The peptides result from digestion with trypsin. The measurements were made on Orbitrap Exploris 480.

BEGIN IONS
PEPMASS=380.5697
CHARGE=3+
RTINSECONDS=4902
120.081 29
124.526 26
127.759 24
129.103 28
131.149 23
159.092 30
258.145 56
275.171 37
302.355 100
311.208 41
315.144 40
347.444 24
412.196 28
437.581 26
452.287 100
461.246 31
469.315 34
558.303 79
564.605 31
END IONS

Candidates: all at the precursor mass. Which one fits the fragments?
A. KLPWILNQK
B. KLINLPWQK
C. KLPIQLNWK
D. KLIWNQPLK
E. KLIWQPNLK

B.

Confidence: almost certain
Fragment assignments: 129.103 is y1-H2O+; 159.092 is Imm-W; 258.145 is y2-NH3+; 275.171 is y2+; 315.144 is int. WQ; 412.196 is int. PWQ; 452.287 is b4-NH3+; 461.246 is y3+; 469.315 is b4+; 558.303 is y4+